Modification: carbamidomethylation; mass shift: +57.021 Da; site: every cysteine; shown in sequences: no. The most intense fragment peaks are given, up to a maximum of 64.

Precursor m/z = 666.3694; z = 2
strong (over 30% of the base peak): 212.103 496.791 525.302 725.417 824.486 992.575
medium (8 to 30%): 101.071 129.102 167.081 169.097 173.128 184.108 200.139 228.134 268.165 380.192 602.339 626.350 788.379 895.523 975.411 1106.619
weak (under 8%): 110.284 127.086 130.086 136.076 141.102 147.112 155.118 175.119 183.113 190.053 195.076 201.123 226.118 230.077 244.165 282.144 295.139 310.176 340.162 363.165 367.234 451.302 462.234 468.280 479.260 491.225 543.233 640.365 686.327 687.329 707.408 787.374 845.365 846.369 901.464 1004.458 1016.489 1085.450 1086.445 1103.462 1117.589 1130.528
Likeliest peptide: GAPNPAVVTPPSPK [0.99]
Modified residues: none
Calculated mass: 1330.7245 Da
Matched intensity: 74%
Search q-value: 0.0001
Taxon: Homo sapiens
Labelled peaks:
m/z 147.112: y1
m/z 244.165: y2
m/z 525.302: y5
m/z 626.350: y6
m/z 725.417: y7
m/z 824.486: y8
m/z 895.523: y9
m/z 992.575: y10
m/z 496.791: y10 2+
m/z 1106.619: y11
m/z 602.339: y12 2+
m/z 226.118: b3
m/z 340.162: b4
m/z 129.102: y1-H2O
m/z 130.086: y1-NH3
m/z 707.408: y7-H2O
m/z 491.225: b6-NH3
m/z 101.071: a2
m/z 141.102: int(AP-CO)
m/z 169.097: int(AP)
m/z 173.128: int(VT-CO)
m/z 183.113: int(VT-H2O)
m/z 184.108: int(PN-CO)
m/z 201.123: int(VT)
m/z 212.103: int(PN)
m/z 268.165: int(PAV)
m/z 282.144: int(PPS)
m/z 367.234: int(PAVV)
m/z 380.192: int(APNP)
m/z 468.280: int(PAVVT)
m/z 479.260: int(PNPAV)

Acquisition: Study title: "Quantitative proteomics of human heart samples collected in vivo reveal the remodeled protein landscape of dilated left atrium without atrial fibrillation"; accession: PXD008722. Taxonomy: Homo sapiens. The peptides come from proteins digested with trypsin. Precursors were fragmented using HCD; instrument: Q Exactive.